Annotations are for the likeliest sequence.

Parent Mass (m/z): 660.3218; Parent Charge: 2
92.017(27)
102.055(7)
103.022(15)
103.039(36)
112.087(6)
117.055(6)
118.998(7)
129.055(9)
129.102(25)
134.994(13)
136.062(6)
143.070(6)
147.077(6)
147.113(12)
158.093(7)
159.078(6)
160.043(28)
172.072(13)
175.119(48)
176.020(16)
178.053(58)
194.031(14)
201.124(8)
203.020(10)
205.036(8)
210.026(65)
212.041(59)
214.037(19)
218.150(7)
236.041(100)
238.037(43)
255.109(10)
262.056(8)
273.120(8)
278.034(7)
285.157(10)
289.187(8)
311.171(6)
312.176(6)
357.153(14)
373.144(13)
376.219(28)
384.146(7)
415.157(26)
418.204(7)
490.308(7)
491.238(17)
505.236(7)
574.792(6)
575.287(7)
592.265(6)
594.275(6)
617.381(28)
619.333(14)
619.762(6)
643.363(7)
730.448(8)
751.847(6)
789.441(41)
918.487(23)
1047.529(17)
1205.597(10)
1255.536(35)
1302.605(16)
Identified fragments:
175.119: y1 +R
491.238: y4 +NCV
619.333: y5 +K
789.441: y7 +GL
918.487: y8 +E
1047.529: y9 +E
574.792: y10++ +T
1205.597: y11 +G
172.072: b2 +NG
273.120: b3 +T
158.093: y1-NH3
255.109: b3-H2O
102.055: imm(E)
112.087: imm(R-NH3)
Peptide candidates:
  NGTEEGLKNCVR (99%)
Mods: none | Elemental formula: C52H90N18O20S | Calculated mass: 1318.6299 Da | Precursor error: -0.7 ppm | Matched intensity: 20% | Bond coverage: 8 of 11 | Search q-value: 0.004 | Protein match: Glutamate--tRNA ligase, cytoplasmic (GUS1, P46655) | Taxon: Saccharomyces cerevisiae | Measured neutral mass: 1318.629 Da | Residues whose order the peaks leave open: G6-L7, N9-V11

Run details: Species listed for the study: Chlamydomonas reinhardtii and Saccharomyces cerevisiae. Proteins were proteolysed with trypsin. Instrument used: Q Exactive HF. The software merged each recognised isotope cluster into one peak at charge 1.